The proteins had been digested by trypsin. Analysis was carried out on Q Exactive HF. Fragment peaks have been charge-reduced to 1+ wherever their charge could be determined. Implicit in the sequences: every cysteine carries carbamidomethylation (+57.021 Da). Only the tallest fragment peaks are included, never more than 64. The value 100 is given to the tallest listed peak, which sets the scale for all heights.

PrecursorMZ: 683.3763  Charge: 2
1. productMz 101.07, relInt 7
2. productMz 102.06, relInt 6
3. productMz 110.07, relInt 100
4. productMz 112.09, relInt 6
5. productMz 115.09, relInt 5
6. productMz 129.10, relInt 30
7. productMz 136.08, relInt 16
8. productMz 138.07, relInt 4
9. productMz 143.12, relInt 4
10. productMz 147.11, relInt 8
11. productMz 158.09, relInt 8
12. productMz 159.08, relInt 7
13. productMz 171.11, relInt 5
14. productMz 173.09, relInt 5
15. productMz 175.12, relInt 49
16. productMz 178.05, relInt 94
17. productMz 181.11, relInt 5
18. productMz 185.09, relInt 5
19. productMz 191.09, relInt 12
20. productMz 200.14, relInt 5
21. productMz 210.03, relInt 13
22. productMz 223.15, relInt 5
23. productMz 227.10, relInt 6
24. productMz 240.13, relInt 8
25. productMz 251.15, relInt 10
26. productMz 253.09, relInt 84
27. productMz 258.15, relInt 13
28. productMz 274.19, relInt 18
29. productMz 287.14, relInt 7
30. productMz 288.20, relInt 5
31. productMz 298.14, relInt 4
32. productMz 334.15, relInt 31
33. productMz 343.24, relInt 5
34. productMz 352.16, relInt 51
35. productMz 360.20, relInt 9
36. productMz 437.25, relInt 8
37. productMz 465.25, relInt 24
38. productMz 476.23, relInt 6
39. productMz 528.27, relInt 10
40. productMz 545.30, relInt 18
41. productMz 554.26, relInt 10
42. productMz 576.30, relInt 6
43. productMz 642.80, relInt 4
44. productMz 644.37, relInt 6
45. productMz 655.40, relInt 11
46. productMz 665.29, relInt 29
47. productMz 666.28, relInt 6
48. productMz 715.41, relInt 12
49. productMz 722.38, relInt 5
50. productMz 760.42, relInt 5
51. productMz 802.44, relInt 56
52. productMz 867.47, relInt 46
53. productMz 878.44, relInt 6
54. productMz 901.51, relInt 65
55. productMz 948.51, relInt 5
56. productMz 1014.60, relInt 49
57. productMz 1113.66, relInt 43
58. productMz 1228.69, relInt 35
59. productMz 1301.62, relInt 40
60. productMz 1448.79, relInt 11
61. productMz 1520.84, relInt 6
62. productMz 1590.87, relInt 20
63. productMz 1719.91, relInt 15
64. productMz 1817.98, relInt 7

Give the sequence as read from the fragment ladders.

Precursor record: m/z 683.3763 | charge 2+ | neutral mass 1364.738 Da.

Starting from water plus a proton (19.018), the y series reads from the C-terminus:
y1 175.12: +156.10 = R
y 545.30: +370.18 = unidentified residues
y 644.37: +99.07 = V
y 715.41: +71.04 = A
y 802.44: +87.03 = S
y 901.51: +99.07 = V
y 1014.60: +113.09 = L/I
y 1113.66: +99.06 = V
y 1228.69: +115.03 = D
Last y -> MH+ (whole peptide): 137.06 = H

b series, N-terminal end first, starting from the mass of a proton (1.007):
b2 253.09: +252.08 = a gap that could be D + H
b3 352.16: +99.07 = V
b4 465.25: +113.09 = L/I
b 722.38: +257.13 = a gap that could be A + W, or E + K, or R + T

Combined: HDVLVSAV[370.18]R. These steps give only the mass of each gap. L stands for leucine or isoleucine, which have the same mass.

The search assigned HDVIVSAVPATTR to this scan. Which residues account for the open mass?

PATT weighs 370.185, for the gap of 370.18.
Its calculated mass is 1364.741 Da, and the precursor gives 1364.738.

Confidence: confident
Ion assignments:
175.12  y1+
545.30  y5+
644.37  y6+
715.41  y7+
802.44  y8+
901.51  y9+
1014.60  y10+
1113.66  y11+
1228.69  y12+
253.09  b2+
352.16  b3+
465.25  b4+
722.38  b7+
158.09  y1-NH3+
528.27  y5-NH3+
334.15  b3-H2O+
437.25  a4+
143.12  internal-AV-CO
159.08  internal-SA
171.11  internal-AV
173.09  internal-AT
240.13  internal-VSA-H2O
258.15  internal-VSA
110.07  Imm-H
112.09  Imm-R-NH3